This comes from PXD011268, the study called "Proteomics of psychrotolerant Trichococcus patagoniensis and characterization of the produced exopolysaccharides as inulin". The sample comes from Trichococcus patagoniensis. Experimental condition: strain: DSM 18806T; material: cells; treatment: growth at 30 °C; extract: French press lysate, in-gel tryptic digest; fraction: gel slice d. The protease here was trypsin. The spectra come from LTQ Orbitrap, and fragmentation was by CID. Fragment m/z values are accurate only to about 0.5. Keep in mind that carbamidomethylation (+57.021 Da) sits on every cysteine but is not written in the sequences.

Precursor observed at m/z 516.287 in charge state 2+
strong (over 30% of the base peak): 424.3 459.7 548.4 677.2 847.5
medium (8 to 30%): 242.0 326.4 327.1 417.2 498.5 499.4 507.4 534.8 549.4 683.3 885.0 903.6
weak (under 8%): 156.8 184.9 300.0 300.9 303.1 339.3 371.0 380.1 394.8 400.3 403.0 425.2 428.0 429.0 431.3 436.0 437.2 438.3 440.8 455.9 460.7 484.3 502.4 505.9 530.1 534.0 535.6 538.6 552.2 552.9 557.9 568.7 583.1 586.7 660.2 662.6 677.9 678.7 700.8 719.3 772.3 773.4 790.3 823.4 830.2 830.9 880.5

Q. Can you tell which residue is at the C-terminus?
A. Lysine, i.e. K.

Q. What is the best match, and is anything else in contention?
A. LAGIEMNRK (99%)

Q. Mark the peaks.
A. b3 at 242.0, y2 at 303.1, a4 at 327.1, y3 at 417.2, y7^2 at 424.3, y8^2 at 459.7, b5 at 484.3, parent-H2O^2 at 507.4, y4 at 548.4, y4 13C at 549.4, y5 at 677.2, y6 at 790.3, y7 at 847.5

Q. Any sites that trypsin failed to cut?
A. missed=1; after R8.

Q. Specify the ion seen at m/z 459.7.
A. Peak m/z 459.7 -> y8^2: the last 8 residues (AGIEMNRK), charge 2+.